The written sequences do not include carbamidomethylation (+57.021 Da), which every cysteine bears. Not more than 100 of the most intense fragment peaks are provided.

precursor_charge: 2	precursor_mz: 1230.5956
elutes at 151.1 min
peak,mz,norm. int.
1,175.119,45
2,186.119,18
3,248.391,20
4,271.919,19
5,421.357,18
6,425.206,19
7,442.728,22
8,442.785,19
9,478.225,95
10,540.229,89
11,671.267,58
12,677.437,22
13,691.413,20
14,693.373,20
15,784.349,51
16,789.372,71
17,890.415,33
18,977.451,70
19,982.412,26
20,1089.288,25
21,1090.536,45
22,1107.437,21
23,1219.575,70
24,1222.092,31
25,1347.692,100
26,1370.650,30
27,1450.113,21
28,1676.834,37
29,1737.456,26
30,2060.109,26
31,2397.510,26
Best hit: [-17.0265]-QALEDMLDTLKEISTPVDTSDR - 99%
Modifications: cyclisation to pyroglutamate on the N-terminus
Formula: C103H170N26O41S
Calculated monoisotopic mass: 2459.1738 Da
Precursor mass error: +1.2 ppm
Bond coverage: 12 of 21
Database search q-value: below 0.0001
Taxon: Dicentrarchus labrax
Measured neutral mass: 2459.177 Da
Labelled peaks: 175.119 y1, 425.206 b4, 478.225 y4, 540.229 b5, 671.267 b6, 784.349 b7, 789.372 y7, 890.415 y8, 977.451 y9, 982.412 b9-H2O, 1090.536 y10, 1219.575 y11, 1222.092 precursor-NH3^2, 1347.692 y12, 1370.650 b12, 1676.834 y15

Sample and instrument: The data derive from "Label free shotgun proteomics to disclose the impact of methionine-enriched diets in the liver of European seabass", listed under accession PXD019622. The specimen is from Dicentrarchus labrax. Experimental condition: material: liver; time: 85 days of feeding. Enzymatic digestion was performed using trypsin. Run on Q Exactive.